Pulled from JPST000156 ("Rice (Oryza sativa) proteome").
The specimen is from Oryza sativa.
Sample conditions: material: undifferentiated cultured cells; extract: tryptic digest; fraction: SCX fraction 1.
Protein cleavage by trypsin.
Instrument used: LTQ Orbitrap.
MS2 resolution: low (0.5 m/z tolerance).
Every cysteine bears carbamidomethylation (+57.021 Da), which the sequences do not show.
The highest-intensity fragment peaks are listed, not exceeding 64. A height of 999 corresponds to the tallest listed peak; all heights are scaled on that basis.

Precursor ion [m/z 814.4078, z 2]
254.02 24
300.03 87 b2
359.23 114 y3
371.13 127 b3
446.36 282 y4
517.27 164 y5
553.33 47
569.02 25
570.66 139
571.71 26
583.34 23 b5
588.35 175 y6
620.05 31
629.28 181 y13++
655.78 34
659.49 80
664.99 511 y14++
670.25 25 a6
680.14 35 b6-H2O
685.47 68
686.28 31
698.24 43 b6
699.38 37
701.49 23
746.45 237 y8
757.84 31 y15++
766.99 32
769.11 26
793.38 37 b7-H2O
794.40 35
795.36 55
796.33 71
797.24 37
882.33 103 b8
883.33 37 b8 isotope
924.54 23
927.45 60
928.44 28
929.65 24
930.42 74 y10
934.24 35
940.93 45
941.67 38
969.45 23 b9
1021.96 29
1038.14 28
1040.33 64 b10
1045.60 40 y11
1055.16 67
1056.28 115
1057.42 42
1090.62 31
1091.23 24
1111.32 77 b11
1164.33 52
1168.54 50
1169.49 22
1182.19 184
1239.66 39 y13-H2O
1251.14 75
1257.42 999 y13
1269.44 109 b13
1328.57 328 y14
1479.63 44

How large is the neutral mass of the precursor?
Subtract 1.00728 from the m/z and multiply the result by 2: 1626.801 Da.

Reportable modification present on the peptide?
None.

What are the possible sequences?
#1 LWAPDDLASAAASPSR (0.99)

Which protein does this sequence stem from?
Expressed protein (LOC_Os11g43890, Q2R037), residues 45 to 60 (not unique: other genes encoding it, 1).

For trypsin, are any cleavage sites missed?
No site was missed.

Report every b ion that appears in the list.
b2, b3, b5, b6, b8, b9, b10, b11 and b13.